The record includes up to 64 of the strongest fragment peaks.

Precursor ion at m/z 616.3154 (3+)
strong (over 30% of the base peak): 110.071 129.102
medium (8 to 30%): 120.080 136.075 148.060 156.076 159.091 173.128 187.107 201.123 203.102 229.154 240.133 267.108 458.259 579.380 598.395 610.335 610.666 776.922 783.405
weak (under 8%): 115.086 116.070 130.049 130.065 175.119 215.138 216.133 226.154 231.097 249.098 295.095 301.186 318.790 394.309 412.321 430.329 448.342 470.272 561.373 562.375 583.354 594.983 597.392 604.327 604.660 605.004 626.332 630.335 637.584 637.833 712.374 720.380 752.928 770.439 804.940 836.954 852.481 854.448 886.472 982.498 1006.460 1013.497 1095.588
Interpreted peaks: 148.060: y1+ | 295.095: y2+ | 1006.460: y9+ | 201.123: b2+ | 458.259: b4+ | 770.439: b7+ | 776.922: b15++ | 130.049: y1-H2O+ | 231.097: y2-CH4SO+ | 1013.497: y10-CH4SO+ | 173.128: a2+ | 594.983: parent-CH4SO+++
Putative peptide: LSKELQAAQARLGADM(ox)E
Estimated confidence: 90%
Next best: none in contention
Mods: oxidation on M16
Molecular formula: C76H131N23O28S
Matched intensity: 14%
Cleavages seen: 6 of 16
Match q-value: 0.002
Source protein: Apolipoprotein E (APOE, P02649)
Residues: 111-127
Organism: Homo sapiens
Order not shown by the fragments: L1-S2, K3-E4, L5-A7, Q9-D15

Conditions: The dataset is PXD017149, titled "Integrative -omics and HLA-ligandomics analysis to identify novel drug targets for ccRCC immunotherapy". The sample analysed here came from Homo sapiens. Sample details: material: tumor tissue; clinical group: clear cell renal cell carcinoma; extract: HLA class II peptides (Tü39 and L243 immunoprecipitation). Which protease was used? None; the peptides were measured undigested. Spectra from LTQ Orbitrap, fragmentation method HCD.